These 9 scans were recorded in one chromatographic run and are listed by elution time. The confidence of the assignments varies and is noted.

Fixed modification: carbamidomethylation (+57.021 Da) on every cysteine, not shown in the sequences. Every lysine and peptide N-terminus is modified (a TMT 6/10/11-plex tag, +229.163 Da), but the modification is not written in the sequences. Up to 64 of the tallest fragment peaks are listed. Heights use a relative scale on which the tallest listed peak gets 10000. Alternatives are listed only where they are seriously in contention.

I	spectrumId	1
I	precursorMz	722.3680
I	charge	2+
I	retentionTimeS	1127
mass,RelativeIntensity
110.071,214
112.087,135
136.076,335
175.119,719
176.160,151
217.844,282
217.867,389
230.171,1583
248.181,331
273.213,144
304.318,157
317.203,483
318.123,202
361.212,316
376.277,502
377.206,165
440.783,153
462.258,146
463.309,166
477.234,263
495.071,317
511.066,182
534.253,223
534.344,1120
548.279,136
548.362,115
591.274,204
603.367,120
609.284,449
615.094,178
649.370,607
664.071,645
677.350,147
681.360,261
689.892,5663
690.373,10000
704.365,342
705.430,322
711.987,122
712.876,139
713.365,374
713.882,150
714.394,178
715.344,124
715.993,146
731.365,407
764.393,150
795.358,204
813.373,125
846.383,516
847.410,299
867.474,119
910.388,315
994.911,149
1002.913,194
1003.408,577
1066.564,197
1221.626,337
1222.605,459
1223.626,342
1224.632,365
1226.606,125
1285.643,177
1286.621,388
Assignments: 230.17 intact tag; 361.21 b1+; 376.28 y1+; 462.26 b2+; 463.31 y2+; 534.34 y3+; 649.37 y4+; 713.37 precursor-H2O++; 731.37 b5-CH4SO+; 764.39 y5+; 795.36 b5+; 846.38 b6-CH4SO+; 910.39 b6+
Interpretation: MTAM[+15.9949]DN[+0.9840]ASK (85%)

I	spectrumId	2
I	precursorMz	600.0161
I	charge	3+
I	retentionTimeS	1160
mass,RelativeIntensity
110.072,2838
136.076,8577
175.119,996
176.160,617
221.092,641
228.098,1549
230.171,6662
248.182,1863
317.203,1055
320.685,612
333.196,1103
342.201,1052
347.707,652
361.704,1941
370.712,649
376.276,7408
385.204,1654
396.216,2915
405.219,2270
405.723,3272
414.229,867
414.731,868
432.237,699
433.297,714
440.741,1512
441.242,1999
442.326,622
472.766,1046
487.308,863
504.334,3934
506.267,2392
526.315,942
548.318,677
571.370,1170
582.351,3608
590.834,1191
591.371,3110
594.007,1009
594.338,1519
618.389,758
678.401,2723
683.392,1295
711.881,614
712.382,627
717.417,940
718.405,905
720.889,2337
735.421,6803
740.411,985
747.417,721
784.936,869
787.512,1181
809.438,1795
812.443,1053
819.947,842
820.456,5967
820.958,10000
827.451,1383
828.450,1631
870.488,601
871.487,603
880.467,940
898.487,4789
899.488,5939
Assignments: no assignments
Interpretation: unknown

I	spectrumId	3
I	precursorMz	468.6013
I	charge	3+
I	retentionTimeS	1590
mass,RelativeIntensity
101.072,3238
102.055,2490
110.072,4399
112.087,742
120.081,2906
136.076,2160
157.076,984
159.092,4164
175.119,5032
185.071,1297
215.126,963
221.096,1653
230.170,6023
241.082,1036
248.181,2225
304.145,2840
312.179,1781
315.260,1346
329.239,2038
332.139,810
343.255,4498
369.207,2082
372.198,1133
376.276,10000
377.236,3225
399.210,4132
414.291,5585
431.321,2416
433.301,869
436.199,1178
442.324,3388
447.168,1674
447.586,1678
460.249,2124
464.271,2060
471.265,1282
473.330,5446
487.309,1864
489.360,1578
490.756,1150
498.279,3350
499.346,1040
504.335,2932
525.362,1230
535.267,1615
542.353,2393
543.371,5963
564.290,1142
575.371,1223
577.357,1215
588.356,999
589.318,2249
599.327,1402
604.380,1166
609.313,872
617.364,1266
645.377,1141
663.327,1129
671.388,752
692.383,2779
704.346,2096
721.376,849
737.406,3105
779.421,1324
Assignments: 101.07 imm Q; 112.09 imm R-NH3; 175.12 y1+; 230.17 intact tag; 329.24 b1+; 372.20 y3-CH4SO+; 436.20 y3+; 442.32 b2+; 471.27 y4-CH4SO+; 525.36 b3-H2O+; 535.27 y4+; 543.37 b3+; 599.33 y5-CH4SO+; 663.33 y5+
Interpretation: VLTPTQVM[+15.9949]NR (90%)

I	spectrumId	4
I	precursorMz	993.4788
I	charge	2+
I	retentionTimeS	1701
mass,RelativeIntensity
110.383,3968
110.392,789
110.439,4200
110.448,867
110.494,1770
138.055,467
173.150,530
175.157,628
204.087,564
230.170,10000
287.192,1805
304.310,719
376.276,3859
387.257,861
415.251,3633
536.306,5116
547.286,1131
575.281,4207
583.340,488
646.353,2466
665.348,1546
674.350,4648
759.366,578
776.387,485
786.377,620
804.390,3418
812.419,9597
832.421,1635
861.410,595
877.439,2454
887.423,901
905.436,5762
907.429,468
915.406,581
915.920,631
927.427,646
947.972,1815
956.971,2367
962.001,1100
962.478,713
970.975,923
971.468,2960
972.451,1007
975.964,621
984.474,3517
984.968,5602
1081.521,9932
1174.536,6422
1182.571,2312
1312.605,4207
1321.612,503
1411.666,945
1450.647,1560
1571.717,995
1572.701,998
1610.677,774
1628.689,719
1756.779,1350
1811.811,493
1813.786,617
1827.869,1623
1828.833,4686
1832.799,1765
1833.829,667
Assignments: no assignments
Interpretation: unidentified

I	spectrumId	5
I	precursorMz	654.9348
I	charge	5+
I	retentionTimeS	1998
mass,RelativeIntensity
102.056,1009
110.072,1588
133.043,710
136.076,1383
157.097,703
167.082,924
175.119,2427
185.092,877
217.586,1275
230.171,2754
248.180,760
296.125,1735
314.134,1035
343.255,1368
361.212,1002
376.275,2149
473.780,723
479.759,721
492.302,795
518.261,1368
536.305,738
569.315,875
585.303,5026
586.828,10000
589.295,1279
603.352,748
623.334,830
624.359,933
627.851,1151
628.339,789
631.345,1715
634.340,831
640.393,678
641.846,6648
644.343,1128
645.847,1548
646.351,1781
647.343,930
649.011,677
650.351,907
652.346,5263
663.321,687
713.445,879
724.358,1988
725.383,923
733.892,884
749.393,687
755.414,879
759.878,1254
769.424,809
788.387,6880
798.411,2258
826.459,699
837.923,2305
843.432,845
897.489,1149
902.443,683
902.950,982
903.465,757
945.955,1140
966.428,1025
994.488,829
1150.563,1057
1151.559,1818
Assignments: 102.06 imm E; 110.07 imm H; 133.04 imm C(cam); 157.10 internal VG; 167.08 internal PS-H2O; 175.12 y1+; 185.09 internal PS; 230.17 intact tag; 296.13 internal PSE-H2O; 314.13 internal PSE; 361.21 b1+; 473.78 y6++; 518.26 internal PPPPE; 585.30 b9++; 586.83 y8++; 589.30 y5+; 631.35 internal PPPPEI; 634.34 b4-H2O+; 641.85 b10++; 644.34 y9++; 652.35 b4+; 663.32 y16+++; 724.36 y10++; 733.89 b12++; 749.39 b5+; 759.88 y11++; 788.39 y12++; 798.41 b13++; 837.92 y13++; 897.49 internal PEKPES; 902.44 y14++; 902.95 y14++ iso1; 945.96 y15++; 994.49 y16++
Interpretation: MPGHPPPPEIPSEVGACDPEKPESTR isolated at M+1 (99%)

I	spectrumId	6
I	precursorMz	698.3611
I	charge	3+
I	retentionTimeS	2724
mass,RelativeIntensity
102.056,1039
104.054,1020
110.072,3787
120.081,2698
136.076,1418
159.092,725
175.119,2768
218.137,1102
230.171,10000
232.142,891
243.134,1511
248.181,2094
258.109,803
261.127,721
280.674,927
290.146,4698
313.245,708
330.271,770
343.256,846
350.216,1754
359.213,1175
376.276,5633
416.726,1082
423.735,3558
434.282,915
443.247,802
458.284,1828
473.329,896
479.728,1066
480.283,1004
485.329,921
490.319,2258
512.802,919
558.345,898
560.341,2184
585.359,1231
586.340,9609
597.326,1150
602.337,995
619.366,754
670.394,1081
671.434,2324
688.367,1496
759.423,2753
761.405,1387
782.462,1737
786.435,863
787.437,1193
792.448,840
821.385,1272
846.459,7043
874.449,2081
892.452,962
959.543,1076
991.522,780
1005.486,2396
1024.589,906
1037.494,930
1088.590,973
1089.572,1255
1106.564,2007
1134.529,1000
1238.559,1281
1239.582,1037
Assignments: 102.06 imm E; 104.05 imm M; 230.17 intact tag; 343.26 b1+; 376.28 y1+; 458.28 b2+; 490.32 y2+; 558.35 a3+; 586.34 b3+; 602.34 y3-NH3+; 619.37 y3+; 759.42 y5+; 782.46 b5-CH4SO+; 846.46 b5+; 874.45 y6+; 959.54 b6+; 1005.49 y7+; 1024.59 b7-CH4SO+; 1088.59 b7+; 1134.53 y8+
Interpretation: IDQLM[+15.9949]IEMDGT[-18.0106]ENK (85%)

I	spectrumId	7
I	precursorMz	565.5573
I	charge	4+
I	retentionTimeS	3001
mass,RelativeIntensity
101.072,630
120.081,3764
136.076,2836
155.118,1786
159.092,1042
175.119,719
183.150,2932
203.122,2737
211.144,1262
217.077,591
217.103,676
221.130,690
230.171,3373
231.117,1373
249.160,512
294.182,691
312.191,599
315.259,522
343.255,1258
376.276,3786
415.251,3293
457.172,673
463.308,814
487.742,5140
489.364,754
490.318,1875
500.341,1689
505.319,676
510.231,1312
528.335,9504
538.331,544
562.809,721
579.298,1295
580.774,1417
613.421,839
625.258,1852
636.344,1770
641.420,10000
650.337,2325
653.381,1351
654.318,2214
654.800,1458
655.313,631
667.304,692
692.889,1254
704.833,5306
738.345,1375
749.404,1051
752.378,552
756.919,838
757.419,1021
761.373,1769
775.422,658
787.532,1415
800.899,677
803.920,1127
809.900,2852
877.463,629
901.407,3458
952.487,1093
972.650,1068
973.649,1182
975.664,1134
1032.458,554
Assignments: 101.07 imm Q; 120.08 imm F; 136.08 imm Y; 183.15 internal LP-CO; 211.14 internal LP; 230.17 intact tag; 294.18 internal PLT-H2O; 312.19 internal PLT; 376.28 y1+; 415.25 b2+; 487.74 y6++; 490.32 y2+; 500.34 a3+; 528.34 b3+; 580.77 y8++; 613.42 a4+; 641.42 b4+; 653.38 y3+; 704.83 y10++; 761.37 y11++; 800.90 y12-H2O++; 809.90 y12++
Interpretation: QGLLPLTFADPSDYNK with a sodium ion in place of a proton (+21.982 Da) (unlocalised) (90%)

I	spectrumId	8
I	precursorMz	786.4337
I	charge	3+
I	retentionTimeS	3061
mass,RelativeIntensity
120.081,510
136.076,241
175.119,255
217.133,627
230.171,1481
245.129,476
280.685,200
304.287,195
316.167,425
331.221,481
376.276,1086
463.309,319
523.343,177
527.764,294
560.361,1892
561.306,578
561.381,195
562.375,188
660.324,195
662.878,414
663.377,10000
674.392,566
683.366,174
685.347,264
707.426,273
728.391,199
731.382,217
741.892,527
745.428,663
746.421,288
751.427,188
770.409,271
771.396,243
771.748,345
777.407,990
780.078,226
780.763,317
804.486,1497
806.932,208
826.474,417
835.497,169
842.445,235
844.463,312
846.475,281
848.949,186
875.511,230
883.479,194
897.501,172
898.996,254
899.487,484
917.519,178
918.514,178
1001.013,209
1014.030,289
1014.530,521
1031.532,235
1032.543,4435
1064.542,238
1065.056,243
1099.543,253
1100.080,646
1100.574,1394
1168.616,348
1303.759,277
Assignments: 120.08 imm F; 230.17 intact tag; 280.69 y3++; 316.17 internal PFA; 331.22 b1+; 376.28 y1+; 463.31 y2+; 560.36 y3+; 561.31 b3+; 674.39 b4+; 707.43 y4+; 745.43 b5+; 780.76 precursor-NH3+++; 804.49 y5+; 806.93 y13++; 842.45 y14++; 846.48 b6+; 875.51 y6+; 899.00 y15++; 899.49 b7-H2O+; 917.52 b7+; 1014.03 y17++; 1014.53 y17++ iso1; 1303.76 y10+
Interpretation: TTELATADPFALAPFPSK with a sodium ion in place of a proton (+21.982 Da) (unlocalised) (90%)

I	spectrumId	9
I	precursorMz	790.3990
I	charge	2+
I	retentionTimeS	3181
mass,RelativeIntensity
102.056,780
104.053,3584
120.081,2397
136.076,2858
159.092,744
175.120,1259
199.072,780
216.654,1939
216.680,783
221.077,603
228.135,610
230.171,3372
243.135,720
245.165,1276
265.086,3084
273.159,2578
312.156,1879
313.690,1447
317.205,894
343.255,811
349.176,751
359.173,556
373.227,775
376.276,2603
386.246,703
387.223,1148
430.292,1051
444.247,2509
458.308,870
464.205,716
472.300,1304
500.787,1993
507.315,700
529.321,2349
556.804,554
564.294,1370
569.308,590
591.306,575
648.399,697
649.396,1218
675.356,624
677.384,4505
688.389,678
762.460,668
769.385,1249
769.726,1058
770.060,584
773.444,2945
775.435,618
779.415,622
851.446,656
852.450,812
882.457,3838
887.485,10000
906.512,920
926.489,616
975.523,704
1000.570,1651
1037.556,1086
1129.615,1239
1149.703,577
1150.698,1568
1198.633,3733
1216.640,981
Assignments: 102.06 imm E; 104.05 imm M; 120.08 imm F; 230.17 intact tag; 265.09 y2+; 343.26 b1+; 359.17 internal PFN; 472.30 b2+; 529.32 b3+; 773.44 b5+; 887.49 b6+; 1000.57 b7+; 1129.62 b8+; 1198.63 b9-H2O+; 1216.64 b9+
Interpretation: LEGPFNIESVMD (99%)

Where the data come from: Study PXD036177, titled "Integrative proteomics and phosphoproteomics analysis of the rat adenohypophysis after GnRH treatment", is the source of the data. The sample was prepared from Rattus norvegicus. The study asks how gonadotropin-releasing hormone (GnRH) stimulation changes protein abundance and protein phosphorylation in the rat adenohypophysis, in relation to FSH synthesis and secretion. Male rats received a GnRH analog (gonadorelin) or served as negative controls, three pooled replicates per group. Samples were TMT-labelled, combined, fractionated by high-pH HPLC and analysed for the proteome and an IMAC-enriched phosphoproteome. The sample: material: adenohypophysis; multiplexed conditions: negative control and GnRH (gonadorelin) treated. Proteins were cut into peptides with trypsin. Setup: Q Exactive HF, HCD.